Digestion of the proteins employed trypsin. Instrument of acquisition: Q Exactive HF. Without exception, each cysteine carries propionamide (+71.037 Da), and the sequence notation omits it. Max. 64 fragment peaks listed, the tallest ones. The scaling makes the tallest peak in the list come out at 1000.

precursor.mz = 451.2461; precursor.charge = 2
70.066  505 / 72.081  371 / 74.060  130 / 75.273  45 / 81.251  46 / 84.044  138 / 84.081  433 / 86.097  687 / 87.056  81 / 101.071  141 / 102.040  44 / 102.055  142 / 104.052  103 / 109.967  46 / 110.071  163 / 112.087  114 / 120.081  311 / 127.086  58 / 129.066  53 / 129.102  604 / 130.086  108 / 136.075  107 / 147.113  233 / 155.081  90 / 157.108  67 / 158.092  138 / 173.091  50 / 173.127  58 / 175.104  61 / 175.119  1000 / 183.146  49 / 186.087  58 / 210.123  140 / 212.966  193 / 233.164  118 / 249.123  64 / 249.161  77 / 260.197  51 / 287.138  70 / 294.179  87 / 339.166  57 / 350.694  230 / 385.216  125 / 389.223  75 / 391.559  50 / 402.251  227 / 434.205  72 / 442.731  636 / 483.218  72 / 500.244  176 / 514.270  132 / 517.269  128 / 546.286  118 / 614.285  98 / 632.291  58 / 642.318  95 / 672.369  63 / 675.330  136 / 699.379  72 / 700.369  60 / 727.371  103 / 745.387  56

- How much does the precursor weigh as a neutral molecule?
  It is 900.478 Da, since (m/z − 1.00728) × 2 gives that value.

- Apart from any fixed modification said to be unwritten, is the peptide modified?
  No reportable modification.

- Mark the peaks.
  immonium L/I 86.097
immonium N 87.056
immonium R-NH3 112.087
y1-H2O 157.108
y1-NH3 158.092
y1 175.119
b3 385.216
y3 402.251
parent-NH3 2+ 442.731
b4-NH3 483.218
b4 500.244
y4 517.269
b5 614.285
y5 632.291
a6 699.379
b6 727.371
y6 745.387

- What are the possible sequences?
  RLDDNIR (prob. 0.99)

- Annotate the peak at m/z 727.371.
  The ion at m/z 727.371 is b6, corresponding to the first 6 residues (RLDDNI), charge 1+.